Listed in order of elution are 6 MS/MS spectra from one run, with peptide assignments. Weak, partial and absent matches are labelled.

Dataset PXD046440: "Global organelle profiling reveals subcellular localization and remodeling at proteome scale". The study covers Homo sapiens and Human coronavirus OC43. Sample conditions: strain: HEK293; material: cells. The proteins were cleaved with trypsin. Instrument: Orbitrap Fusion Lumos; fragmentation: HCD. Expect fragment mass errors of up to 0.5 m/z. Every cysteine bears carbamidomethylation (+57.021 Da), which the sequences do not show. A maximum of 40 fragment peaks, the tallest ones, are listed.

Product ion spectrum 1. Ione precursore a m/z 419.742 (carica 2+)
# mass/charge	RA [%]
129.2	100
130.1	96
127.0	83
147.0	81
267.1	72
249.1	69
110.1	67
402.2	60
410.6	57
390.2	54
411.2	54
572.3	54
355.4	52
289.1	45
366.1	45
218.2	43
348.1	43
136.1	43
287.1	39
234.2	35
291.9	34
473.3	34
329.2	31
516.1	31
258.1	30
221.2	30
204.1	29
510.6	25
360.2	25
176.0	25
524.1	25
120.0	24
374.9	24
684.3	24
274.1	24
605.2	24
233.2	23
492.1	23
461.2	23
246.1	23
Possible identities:
  EHVLAAAK, 99%
Elemental formula: C37H63N11O11
Fragment matches:
| m/z | ion |
|---|---|
| 147.0 | y1 |
| 267.1 | b2 |
| 110.1 | immonium H |
| 410.6 | parent-H2O++ |
| 572.3 | y6 |
| 355.4 | y7++ |
| 289.1 | y3 |
| 366.1 | b3 |
| 218.2 | y2 |
| 348.1 | b3-H2O |
| 473.3 | y5 |
| 360.2 | y4 |
| 461.2 | b4-H2O |

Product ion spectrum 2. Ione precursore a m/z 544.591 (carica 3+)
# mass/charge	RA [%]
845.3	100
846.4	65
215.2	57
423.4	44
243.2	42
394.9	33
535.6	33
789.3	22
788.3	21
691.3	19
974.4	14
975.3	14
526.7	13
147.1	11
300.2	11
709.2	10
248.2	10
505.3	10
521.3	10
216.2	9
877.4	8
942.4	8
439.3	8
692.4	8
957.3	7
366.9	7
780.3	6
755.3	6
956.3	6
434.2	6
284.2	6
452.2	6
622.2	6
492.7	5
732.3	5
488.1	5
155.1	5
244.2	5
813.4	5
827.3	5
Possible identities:
  GPEGQSQAPASTSASTR, 90%
Elemental formula: C64H106N22O28
Fragment matches:
| m/z | ion |
|---|---|
| 788.3 | y16++ |
| 691.3 | y7-H2O |
| 709.2 | y7 |
| 521.3 | y5 |
| 877.4 | y9 |
| 439.3 | y9++ |
| 780.3 | y8 |
| 755.3 | b8 |
| 434.2 | y4 |
| 284.2 | b3 |
| 452.2 | b5-NH3 |
| 622.2 | y6 |
| 155.1 | b2 |

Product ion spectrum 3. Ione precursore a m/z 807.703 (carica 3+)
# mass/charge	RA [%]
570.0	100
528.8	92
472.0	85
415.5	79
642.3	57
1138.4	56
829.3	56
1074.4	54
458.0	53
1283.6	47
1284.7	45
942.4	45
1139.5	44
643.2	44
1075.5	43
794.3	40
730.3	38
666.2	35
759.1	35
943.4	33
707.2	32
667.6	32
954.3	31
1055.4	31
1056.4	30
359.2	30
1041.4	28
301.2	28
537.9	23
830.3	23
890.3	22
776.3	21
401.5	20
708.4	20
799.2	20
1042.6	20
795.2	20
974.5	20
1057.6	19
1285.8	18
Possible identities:
  YHEVHYILLDPSCSGSGM(+15.99)PSR, 99%
Elemental formula: C104H157N29O34S2
Fragment matches:
| m/z | ion |
|---|---|
| 570.0 | y11++ |
| 472.0 | b7++ |
| 642.3 | b10++ |
| 1138.4 | y11 |
| 829.3 | b6 |
| 1283.6 | b10 |
| 1284.7 | b10 isotope |
| 942.4 | b7 |
| 1139.5 | y11 isotope |
| 794.3 | y8 |
| 666.2 | b5 |
| 943.4 | b7 isotope |
| 707.2 | y7 |
| 954.3 | y9 |
| 1055.4 | b8 |
| 359.2 | y3 |
| 1041.4 | y10 |
| 301.2 | b2 |
| 830.3 | b6 isotope |
| 776.3 | y8-H2O |
| 795.2 | y8 isotope |

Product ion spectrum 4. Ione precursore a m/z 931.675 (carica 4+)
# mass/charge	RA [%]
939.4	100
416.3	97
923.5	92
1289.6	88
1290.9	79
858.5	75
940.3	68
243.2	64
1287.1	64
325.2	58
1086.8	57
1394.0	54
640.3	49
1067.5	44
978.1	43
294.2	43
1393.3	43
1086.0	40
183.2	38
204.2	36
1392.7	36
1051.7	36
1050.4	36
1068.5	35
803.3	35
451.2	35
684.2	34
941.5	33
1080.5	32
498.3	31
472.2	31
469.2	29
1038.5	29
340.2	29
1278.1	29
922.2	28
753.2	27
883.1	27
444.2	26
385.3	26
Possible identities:
  EPLEPLNFPDPEYKEEEEDQDIQGEISHPDGK, 90%
Elemental formula: C162H239N39O62
Fragment matches:
| m/z | ion |
|---|---|
| 939.4 | y9 |
| 416.3 | y4 |
| 940.3 | y9 isotope |
| 640.3 | y6 |
| 1067.5 | y10 |
| 978.1 | y25+++ |
| 1393.3 | b23++ |
| 1086.0 | y28+++ |
| 204.2 | y2 |
| 1392.7 | y24++ |
| 1068.5 | y10 isotope |
| 451.2 | b4-H2O |
| 469.2 | b4 |
| 340.2 | b3 |
| 753.2 | y7 |

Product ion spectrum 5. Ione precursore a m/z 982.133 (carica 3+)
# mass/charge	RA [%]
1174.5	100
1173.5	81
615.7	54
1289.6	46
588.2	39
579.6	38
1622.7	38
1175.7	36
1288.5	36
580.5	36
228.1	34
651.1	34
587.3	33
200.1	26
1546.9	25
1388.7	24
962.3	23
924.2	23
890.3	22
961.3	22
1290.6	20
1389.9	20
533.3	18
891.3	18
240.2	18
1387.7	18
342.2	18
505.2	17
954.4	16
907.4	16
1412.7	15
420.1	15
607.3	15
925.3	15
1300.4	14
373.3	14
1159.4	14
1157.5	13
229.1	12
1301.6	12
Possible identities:
  NLNYFSNAYAAAVSAVDPDAGNGELCIK, 90%
Elemental formula: C128H194N34O44S
Fragment matches:
| m/z | ion |
|---|---|
| 1173.5 | y11 |
| 1288.5 | y12 |
| 228.1 | b2 |
| 587.3 | y11++ |
| 200.1 | a2 |
| 924.2 | b8 |
| 890.3 | y8 |
| 961.3 | y9 |
| 533.3 | y4 |
| 1387.7 | y13 |
| 342.2 | b3 |
| 505.2 | b4 |
| 907.4 | b8-NH3 |
| 420.1 | y3 |
| 925.3 | b8 isotope |
| 1300.4 | b12 |
| 1301.6 | b12 isotope |

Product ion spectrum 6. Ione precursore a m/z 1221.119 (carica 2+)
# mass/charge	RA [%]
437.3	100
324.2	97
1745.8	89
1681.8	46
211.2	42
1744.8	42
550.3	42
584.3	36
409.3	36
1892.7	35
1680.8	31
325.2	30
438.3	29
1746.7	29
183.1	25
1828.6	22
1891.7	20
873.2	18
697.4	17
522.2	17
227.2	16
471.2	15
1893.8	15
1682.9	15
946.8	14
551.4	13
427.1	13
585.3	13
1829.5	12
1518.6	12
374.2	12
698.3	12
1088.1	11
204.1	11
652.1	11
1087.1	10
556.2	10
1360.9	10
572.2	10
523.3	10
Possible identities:
  LPILIFPEGTCINNTSVM(+15.99)MFK, 55%
  LPILIFPEGTCINNTSVMM(+15.99)FK, 35%
Fragment matches, taking the likeliest candidate:
| m/z | ion |
|---|---|
| 437.3 | b4 |
| 324.2 | b3 |
| 211.2 | b2 |
| 1744.8 | y15 |
| 550.3 | b5 |
| 409.3 | a4 |
| 438.3 | b4 isotope |
| 183.1 | a2 |
| 1891.7 | y16 |
| 873.2 | y15++ |
| 697.4 | b6 |
| 946.8 | y16++ |
| 551.4 | b5 isotope |
| 1518.6 | y13 |
| 572.2 | y4 |